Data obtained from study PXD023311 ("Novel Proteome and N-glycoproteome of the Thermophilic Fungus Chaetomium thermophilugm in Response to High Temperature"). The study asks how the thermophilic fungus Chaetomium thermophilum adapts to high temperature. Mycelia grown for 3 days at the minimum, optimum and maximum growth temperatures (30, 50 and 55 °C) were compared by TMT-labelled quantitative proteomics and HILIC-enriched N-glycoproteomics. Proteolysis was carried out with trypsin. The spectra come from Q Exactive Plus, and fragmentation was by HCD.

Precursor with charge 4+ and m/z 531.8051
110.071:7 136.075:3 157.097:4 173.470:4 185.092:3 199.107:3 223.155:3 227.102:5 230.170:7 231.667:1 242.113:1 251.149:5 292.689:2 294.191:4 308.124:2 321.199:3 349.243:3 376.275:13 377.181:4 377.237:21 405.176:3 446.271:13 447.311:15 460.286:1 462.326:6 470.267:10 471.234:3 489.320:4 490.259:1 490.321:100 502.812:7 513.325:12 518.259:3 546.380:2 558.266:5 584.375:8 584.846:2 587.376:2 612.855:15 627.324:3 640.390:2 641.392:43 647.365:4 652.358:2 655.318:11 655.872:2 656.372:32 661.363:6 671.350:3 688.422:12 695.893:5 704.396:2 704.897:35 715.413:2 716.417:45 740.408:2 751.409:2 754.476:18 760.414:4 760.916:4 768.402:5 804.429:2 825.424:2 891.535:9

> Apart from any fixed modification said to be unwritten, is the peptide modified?
Yes, it has a TMT 6/10/11-plex tag on the N-terminus and a TMT 6/10/11-plex tag on K15.

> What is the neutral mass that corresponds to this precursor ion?
With 1.00728 as the proton mass, (m/z − 1.00728) × 4 = 2123.191 Da.

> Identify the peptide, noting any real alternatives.
[TMT6plex]-FLPEPSGYLHIGHAK[TMT6plex] - 0.99

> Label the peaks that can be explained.
y1 376.275
y2 447.311
y3 584.375
y3++ 292.689
y4 641.392
y4++ 321.199
y5 754.476
y6 891.535
y6++ 446.271
y7++ 502.812
y9++ 612.855
y10++ 656.372
y11++ 704.897
y11+++ 470.267
b1 377.237
b2 490.321
b3 587.376
b4 716.417
y10-H2O++ 647.365
y11-H2O++ 695.893
y12-H2O++ 760.414
a1 349.243
a2 462.326
a4 688.422
internal PS-CO 157.097
internal PS 185.092
internal PE-CO 199.107
internal LH-CO 223.155
internal PE 227.102
internal PSG 242.113
internal LH 251.149
internal SGY 308.124
internal PSGY 405.176
internal GYLH 471.234
internal PSGYL 518.259
internal PSGYLH 655.318
imm. H 110.071
imm. Y 136.075
whole tag 230.170
y12-H2O++ isotope 760.916

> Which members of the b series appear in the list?
b1, b2, b3 and b4.

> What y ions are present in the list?
y1, y2, y3, y4, y5, y6, y7, y9, y10 and y11.

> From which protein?
glutamate--tRNA ligase (CTHT_0024950, G0S5P0, Chaetomium thermophilum), residues 125 to 139.